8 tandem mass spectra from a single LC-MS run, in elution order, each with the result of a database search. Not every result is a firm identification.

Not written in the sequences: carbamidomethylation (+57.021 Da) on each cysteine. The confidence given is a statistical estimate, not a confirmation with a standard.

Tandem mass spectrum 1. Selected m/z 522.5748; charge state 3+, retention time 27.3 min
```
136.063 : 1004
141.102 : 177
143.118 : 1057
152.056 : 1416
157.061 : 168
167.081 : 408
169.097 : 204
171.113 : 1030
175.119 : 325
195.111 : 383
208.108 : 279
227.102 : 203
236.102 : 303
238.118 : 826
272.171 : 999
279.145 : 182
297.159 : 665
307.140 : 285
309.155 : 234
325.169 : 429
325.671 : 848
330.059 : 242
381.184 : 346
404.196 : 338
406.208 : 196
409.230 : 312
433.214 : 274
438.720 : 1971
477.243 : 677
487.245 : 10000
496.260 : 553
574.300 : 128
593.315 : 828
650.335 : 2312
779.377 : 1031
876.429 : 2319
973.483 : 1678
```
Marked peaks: y1+ +R = 175.119, y2+ +P = 272.171, y3+ +H = 409.230, y4+ +S = 496.260, y5+ +P = 593.315, y5++ = 297.159, y6+ +G = 650.335, y6++ = 325.671, y7+ +E = 779.377, y8+ +P = 876.429, y8++ = 438.720, y9+ +P = 973.483, y9++ = 487.245, b2+ +VA = 171.113, y7-H2O++ = 381.184, a2+ = 143.118, int(PA-CO) = 141.102, int(PA) = 169.097, int(PP) = 195.111, int(PE) = 227.102
Plausible peptides:
  VASS(ph)PAPPEGPSHPR (80%)
  VAS(ph)SPAPPEGPSHPR (20%)
The site of the modification is ambiguous.

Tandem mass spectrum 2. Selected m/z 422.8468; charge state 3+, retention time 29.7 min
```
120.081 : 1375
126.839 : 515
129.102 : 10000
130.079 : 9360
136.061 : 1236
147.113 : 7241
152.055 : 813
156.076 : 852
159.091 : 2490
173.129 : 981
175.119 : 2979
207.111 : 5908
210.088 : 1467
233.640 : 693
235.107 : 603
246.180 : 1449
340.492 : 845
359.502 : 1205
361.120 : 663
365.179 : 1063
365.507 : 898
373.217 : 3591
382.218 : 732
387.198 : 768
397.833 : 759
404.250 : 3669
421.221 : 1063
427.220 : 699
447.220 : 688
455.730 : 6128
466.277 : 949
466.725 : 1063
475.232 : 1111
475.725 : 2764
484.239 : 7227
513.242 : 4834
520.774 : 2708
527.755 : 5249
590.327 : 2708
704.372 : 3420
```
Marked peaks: y1+ +K = 147.113, y2+ +V = 246.180, y4+ +GT = 404.250, y5+ +W = 590.327, y6+ +N = 704.372, y7++ +H = 421.221, y1-H2O+ = 129.102, y8-H3PO4++ = 455.730, y9-H3PO4++ = 484.239, y10-H3PO4++ = 527.755, imm W = 159.091
Plausible peptides:
  GGSGS(ph)HNWGTVK (98%)
Elemental formula: C50H76N17O20P
Order not shown by the fragments: G1-S5, G9-T10

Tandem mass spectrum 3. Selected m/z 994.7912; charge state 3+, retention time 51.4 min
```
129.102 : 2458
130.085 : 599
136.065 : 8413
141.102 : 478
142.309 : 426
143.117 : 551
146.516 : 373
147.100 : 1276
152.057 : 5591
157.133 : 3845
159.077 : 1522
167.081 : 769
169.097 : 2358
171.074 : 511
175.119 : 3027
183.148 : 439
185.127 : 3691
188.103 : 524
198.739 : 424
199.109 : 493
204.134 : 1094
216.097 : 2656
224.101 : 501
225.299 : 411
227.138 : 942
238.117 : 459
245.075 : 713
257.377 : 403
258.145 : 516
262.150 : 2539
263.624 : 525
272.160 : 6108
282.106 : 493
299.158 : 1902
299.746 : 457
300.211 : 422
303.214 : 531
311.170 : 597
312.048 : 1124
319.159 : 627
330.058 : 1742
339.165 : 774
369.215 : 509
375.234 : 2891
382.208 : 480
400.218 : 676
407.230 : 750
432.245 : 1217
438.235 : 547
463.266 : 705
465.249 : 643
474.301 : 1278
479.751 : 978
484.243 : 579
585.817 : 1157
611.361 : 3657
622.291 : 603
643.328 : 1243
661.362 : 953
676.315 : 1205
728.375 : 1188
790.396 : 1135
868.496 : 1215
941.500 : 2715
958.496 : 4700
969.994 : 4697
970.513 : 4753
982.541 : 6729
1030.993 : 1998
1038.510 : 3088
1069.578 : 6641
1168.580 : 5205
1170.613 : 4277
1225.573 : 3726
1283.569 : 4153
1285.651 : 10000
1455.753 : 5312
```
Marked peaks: y1+ +R = 175.119, y2+ +S = 262.150, y3+ +I = 375.234, y4+ +V = 474.301, y5+ +H = 611.361, y8+ +GSI = 868.496, y9++ +G = 463.266, y10+ +G = 982.541, y11+ +S = 1069.578, y12+ +T = 1170.613, y12++ = 585.817, y13+ +D = 1285.651, y13++ = 643.328, y15+ +GI = 1455.753, y15++ = 728.375, y20++ = 969.994, b2+ +AL = 185.127, b4+ +NT = 400.218, y26-NH3++ = 1283.569, b4-H2O+ = 382.208, b5-NH3+ = 484.243, a2+ = 157.133, int(NT-CO) = 188.103, int(NT) = 216.097, int(GSI) = 258.145, int(SLA) = 272.160
Plausible peptides:
  ALNTTDSSSS(ph)PSLADGIDTSGGGSIHVISR (45%)
  ALNTTDSS(ph)SSPSLADGIDTSGGGSIHVISR (15%)
  ALNTTDS(ph)SSSPSLADGIDTSGGGSIHVISR (15%)
  ALNTTDSSS(ph)SPSLADGIDTSGGGSIHVISR (10%)
The site of the modification is ambiguous.

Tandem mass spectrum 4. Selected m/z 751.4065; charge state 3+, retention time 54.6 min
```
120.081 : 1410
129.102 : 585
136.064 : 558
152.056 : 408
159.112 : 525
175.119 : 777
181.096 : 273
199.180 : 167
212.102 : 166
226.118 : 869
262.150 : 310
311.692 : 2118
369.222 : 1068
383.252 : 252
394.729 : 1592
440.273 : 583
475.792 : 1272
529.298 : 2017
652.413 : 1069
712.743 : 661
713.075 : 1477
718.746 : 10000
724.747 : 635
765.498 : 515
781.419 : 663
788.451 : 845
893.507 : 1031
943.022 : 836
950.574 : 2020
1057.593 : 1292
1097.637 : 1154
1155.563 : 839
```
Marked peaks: y1+ +R = 175.119, y3+ +PP = 369.222, y5++ +PR = 311.692, y10+ = 1155.563, b6+ = 652.413, b7+ +L = 765.498, b7++ = 383.252, b8++ +N = 440.273, b9+ +A = 950.574, b9++ = 475.792, b10+ +F = 1097.637, y7-H3PO4+ = 788.451, y7-H3PO4++ = 394.729, y10-H3PO4+ = 1057.593, y10-H3PO4++ = 529.298, y18-H3PO4++ = 943.022, b17-H3PO4++ = 893.507, precursor-H3PO4+++ = 718.746, imm F = 120.081
Plausible peptides:
  RLPATLLNAFPTAPS(ph)PRPPR (99%)
Elemental formula: C99H163N30O28P
Order not shown by the fragments: R1-L6, P11-S15, P16-R17

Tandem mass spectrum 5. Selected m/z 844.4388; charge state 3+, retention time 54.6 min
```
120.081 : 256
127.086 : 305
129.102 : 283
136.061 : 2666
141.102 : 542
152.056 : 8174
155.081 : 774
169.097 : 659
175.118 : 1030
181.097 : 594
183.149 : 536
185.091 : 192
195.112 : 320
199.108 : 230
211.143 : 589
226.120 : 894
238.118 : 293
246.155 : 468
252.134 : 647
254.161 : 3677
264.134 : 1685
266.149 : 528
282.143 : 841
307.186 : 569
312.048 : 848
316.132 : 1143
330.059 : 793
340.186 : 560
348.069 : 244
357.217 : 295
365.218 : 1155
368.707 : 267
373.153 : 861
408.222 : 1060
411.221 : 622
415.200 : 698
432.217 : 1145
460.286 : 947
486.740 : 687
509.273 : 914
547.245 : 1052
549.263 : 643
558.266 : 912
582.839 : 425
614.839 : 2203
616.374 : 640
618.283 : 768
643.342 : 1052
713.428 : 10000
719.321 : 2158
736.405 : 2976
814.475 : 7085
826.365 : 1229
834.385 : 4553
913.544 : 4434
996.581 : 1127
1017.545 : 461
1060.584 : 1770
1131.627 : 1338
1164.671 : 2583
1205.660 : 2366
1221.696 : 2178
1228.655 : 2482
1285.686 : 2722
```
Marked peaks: y1+ +R = 175.118, y4+ +ATI = 460.286, y6+ +GV = 616.374, y7+ +P = 713.428, y7++ = 357.217, y8+ +T = 814.475, y9+ +V = 913.544, y10+ +M(ox) = 1060.584, y11+ +A = 1131.627, y12+ +P = 1228.655, y12++ = 614.839, y13+ +G = 1285.686, y13++ = 643.342, b2+ +RP = 254.161, b8+ = 834.385, y10-CH4SO+ = 996.581, y12-CH4SO+ = 1164.671, y12-CH4SO++ = 582.839, y13-CH4SO+ = 1221.696, b3-H2O+ = 307.186, b8-H3PO4+ = 736.405, b8-H3PO4++ = 368.707, b11-H2O++ = 558.266, b13-H3PO4+ = 1205.660, int(GP-CO) = 127.086, int(PA-CO) = 141.102, int(GP) = 155.081, int(PA) = 169.097, int(PT-H2O) = 181.097, int(LP-CO) = 183.149, int(PT) = 199.108, int(LP) = 211.143, int(PAM(ox)) = 316.132, int(GPAM(ox)) = 373.153, int(PAM(ox)V) = 415.200
Plausible peptides:
  RPAS(ph)TAGLPTTLGPAM(ox)VTPGVATIR (65%)
  RPAST(ph)AGLPTTLGPAM(ox)VTPGVATIR (30%)
The site of the modification is ambiguous.

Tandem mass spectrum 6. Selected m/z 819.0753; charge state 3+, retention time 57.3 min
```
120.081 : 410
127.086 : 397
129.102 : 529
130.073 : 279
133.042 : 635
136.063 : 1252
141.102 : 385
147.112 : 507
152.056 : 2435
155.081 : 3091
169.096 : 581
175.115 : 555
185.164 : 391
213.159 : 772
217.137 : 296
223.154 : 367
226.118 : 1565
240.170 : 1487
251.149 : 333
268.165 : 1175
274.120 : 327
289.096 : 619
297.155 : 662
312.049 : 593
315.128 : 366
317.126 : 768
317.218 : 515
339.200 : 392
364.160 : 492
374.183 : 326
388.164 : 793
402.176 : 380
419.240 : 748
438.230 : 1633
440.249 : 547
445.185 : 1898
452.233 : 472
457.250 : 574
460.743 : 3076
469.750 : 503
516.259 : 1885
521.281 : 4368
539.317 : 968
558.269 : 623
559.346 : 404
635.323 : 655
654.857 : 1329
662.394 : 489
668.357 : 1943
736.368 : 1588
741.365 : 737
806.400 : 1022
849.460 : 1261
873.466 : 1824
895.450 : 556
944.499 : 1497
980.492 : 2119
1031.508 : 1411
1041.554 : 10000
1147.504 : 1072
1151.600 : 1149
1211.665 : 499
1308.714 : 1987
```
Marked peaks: y1+ +K = 147.112, y3+ +GL = 317.218, y5+ +LE = 559.346, y8+ +GEQ = 873.466, y9+ +A = 944.499, y10+ +P = 1041.554, y10++ = 521.281, y12+ +GL = 1211.665, y13+ +P = 1308.714, y13++ = 654.857, b4+ = 440.249, b5+ +V = 539.317, b6+ +E = 668.357, b10+ = 1147.504, y1-H2O+ = 129.102, int(PAG) = 226.118, int(PGL) = 268.165, int(GEQ) = 315.128, int(PIQ) = 339.200
Plausible peptides:
  TPIQVESS(ph)PQPGLPAGEQLEGLK (80%)
  TPIQVES(ph)SPQPGLPAGEQLEGLK (15%)
The site of the modification is ambiguous.

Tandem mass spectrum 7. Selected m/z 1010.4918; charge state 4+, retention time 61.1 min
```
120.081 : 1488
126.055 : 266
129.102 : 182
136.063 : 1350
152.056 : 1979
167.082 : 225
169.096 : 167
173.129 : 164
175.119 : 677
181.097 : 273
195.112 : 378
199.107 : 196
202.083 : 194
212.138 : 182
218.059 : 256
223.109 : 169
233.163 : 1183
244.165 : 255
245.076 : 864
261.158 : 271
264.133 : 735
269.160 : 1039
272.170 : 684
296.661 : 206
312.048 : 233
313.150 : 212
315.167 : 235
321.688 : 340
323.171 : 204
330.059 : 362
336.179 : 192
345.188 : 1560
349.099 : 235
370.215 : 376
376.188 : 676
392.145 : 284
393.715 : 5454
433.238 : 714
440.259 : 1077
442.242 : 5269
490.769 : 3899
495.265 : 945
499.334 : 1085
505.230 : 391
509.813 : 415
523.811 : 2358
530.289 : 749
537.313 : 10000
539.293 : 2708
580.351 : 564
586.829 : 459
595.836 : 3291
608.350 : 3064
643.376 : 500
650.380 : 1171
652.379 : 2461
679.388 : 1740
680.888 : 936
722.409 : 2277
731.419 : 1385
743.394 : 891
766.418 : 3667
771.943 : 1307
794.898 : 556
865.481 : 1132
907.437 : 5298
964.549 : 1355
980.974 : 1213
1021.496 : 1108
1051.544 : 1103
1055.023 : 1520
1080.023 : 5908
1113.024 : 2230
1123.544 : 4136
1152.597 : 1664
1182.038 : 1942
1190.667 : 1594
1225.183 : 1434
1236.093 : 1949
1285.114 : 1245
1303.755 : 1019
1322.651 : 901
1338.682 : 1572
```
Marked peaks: y1+ +R = 175.119, y4+ +PPA = 440.259, y5+ +P = 537.313, y5++ = 269.160, y6+ +A = 608.350, y7+ +A = 679.388, y8+ +S = 766.418, y9+ +V = 865.481, y11+ +GE = 1051.544, y12+ +T = 1152.597, y13+ +W = 1338.682, y21++ = 1113.024, b5+ = 495.265, b6++ +P = 296.661, b7++ +P = 345.188, b8++ +P = 393.715, b9++ +P = 442.242, b10++ +P = 490.769, b11++ +P = 539.293, b12+ +L = 1190.667, b12++ = 595.836, b13+ +L = 1303.755, b13++ = 652.379, b14++ +G = 680.888, b15++ +T = 731.419, b9-H2O++ = 433.238, b12-H2O++ = 586.829, b13-H2O++ = 643.376, b15-H2O++ = 722.409, b16-H2O++ = 771.943, int(AP) = 169.096, int(PT-H2O) = 181.097, int(PP) = 195.112, int(PT) = 199.107
Plausible peptides:
  GSPPRPPPPPPLLGTVSS(ph)PSSS(ph)PTHLWTGEVSAAPPPAR (35%)
  GSPPRPPPPPPLLGT(ph)VSSPSSS(ph)PTHLWTGEVSAAPPPAR (15%)
  GSPPRPPPPPPLLGTVSS(ph)PSS(ph)SPTHLWTGEVSAAPPPAR (10%)
  GSPPRPPPPPPLLGTVS(ph)SPSSS(ph)PTHLWTGEVSAAPPPAR (5%)
The site of the modification is ambiguous.

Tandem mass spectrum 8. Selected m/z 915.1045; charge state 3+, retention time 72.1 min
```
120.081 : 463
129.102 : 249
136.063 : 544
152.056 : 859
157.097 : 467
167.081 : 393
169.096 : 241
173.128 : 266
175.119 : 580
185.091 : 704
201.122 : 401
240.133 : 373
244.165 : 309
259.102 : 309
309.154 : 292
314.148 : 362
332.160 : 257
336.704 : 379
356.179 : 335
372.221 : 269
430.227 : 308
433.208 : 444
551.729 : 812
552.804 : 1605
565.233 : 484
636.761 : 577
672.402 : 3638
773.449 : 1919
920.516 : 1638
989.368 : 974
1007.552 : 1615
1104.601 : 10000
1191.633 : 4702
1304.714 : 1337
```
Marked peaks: y1+ +R = 175.119, y6+ = 672.402, y6++ = 336.704, y7+ +T = 773.449, y8+ +F = 920.516, y9+ +S = 1007.552, y10+ +P = 1104.601, y10++ = 552.804, y11+ +S = 1191.633, y12+ +L = 1304.714, b3+ +GNS = 259.102, b11-H2O+ = 989.368, int(SP-CO) = 157.097, int(SP-H2O) = 167.081, int(PA) = 169.096, int(SI-CO) = 173.128, int(SP) = 185.091, int(SI) = 201.122, int(APA) = 240.133, int(SML) = 332.160, int(ITSM) = 433.208, imm F = 120.081
Plausible peptides:
  GNSSS(ph)PAPAASITSMLSPSFTPTSVIR (65%)
  GNSS(ph)SPAPAASITSMLSPSFTPTSVIR (20%)
The site of the modification is ambiguous.

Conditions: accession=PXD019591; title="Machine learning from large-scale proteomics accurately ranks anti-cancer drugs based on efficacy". The biological material was derived from Homo sapiens. Experimental condition: material: cancer cell line. Digestion of the proteins employed trypsin. Spectrometer: Q Exactive Plus.